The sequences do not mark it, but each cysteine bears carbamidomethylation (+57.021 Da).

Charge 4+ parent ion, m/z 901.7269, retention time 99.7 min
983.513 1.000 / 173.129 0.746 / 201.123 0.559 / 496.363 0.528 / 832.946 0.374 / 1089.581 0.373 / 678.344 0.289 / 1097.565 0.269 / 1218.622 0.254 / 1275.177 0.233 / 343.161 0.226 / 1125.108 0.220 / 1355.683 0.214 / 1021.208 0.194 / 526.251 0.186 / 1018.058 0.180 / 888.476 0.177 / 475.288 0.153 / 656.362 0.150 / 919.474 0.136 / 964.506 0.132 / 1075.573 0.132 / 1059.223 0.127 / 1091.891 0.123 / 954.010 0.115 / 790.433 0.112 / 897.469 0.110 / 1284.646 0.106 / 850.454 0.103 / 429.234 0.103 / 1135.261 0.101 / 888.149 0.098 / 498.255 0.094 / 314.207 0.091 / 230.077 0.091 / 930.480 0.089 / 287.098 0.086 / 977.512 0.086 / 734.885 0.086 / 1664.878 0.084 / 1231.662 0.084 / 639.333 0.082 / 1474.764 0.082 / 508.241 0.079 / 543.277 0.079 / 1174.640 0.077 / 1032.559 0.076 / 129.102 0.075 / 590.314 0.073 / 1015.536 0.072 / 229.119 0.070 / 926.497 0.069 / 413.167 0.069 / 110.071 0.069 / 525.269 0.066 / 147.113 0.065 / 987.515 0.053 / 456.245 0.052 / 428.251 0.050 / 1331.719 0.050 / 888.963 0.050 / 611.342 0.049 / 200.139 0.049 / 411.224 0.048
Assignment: SLLDNLGNDLSNVVDKLEPVLHEGLETVDNTLK
Conf.: 0.99
PTMs: none | Formula: C156H259N41O56 | Precursor mass error: +2.9 ppm | Share of listed intensity explained: 86% | Cleavages seen: 27 of 32 | Taxon: Homo sapiens | Measured neutral mass: 3602.878 Da
Peak assignments: H immonium 110.07 | y1-H2O+ 129.10 | y1+ 147.11 | a2+ 173.13 | b2+ 201.12 | internal LD 229.12 | internal DN 230.08 | internal GND 287.10 | b3+ 314.21 | internal LDN 343.16 | b4-H2O+ 411.22 | b4+ 429.23 | internal LLDN 456.25 | y4+ 475.29 | b5-H2O+ 525.27 | b5-NH3+ 526.25 | b5+ 543.28 | y5+ 590.31 | b6-NH3+ 639.33 | b6+ 656.36 | y12++ 678.34 | y13++ 734.89 | y7+ 790.43 | y15++ 832.95 | y23+++ 850.45 | y24+++ 888.15 | y24+++ isotope 888.48 | y16-NH3++ 888.96 | y16++ 897.47 | y8+ 919.47 | y25+++ 926.50 | y17++ 954.01 | y26+++ 964.51 | y27+++ 983.51 | y9-NH3+ 1015.54 | y18++ 1018.06 | y28+++ 1021.21 | y9+ 1032.56 | y29+++ 1059.22 | y19++ 1075.57 | y10+ 1089.58 | y30+++ 1097.57 | b21++ 1125.11 | y31+++ 1135.26 | y21++ 1174.64 | y11+ 1218.62 | y22++ 1231.66 | y23++ 1275.18 | y24++ 1331.72 | b13+ 1355.68 | y27++ 1474.76 | y15+ 1664.88

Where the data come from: The origin of the sample is Homo sapiens. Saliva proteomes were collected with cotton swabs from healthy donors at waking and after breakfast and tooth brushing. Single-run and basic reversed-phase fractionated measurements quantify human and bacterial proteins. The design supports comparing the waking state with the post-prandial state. The fragmentation method was HCD.